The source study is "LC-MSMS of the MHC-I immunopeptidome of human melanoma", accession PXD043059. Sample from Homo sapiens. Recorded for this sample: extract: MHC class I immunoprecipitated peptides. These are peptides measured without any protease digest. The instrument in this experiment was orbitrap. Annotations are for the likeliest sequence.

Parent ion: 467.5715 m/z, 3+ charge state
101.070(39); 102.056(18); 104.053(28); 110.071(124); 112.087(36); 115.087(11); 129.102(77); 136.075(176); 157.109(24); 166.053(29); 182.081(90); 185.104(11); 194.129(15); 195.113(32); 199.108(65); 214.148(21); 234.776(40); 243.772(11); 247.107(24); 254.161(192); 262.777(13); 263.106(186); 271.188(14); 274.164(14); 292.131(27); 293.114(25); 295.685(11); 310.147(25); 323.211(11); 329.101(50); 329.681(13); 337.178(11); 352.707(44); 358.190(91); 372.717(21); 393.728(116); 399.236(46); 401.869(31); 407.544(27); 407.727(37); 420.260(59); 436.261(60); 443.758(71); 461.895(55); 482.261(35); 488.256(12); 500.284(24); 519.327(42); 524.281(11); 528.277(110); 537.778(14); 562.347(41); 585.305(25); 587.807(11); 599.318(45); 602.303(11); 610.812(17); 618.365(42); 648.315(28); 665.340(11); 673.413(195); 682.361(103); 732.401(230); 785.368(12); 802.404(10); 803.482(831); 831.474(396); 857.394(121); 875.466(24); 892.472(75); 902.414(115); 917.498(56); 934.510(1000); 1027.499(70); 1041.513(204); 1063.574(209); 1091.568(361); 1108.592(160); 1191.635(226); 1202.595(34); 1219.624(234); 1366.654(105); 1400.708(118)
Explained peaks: 182.08 [y1 +Y]; 665.34 [y5]; 802.40 [y6 +H]; 399.24 [b3 +RLE]; 528.28 [b4 +E]; 599.32 [b5 +A]; 892.47 [b7 +HR]; 482.26 [b8 2+ +A]; 1091.57 [b9 +Q]; 1219.62 [b10 +Q]; 292.13 [y2-H2O]; 293.11 [y2-NH3]; 648.32 [y5-NH3]; 785.37 [y6-NH3]; 875.47 [b7-NH3]; 537.78 [b9-NH3 2+]; 1202.60 [b10-NH3]; 500.28 [a4]; 1063.57 [a9]; 1191.64 [a10]; 461.90 [precursor-NH3 3+]; 1400.71 [precursor]; 101.07 [immonium Q]; 102.06 [immonium E]; 110.07 [immonium H]; 112.09 [immonium R-NH3]; 136.08 [immonium Y]
Sequence: RLEEAHRAQQY
Match probability: 0.99
Alternative assignments: nothing close
Modifications: none
Molecular formula: C59H93N21O19
Error: -2.1 ppm
Matched intensity: 29%
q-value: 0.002
Protein match: Spectrin beta chain, non-erythrocytic 1 (SPTBN1, Q01082)
Taxon: Homo sapiens
Measured neutral mass: 1399.693 Da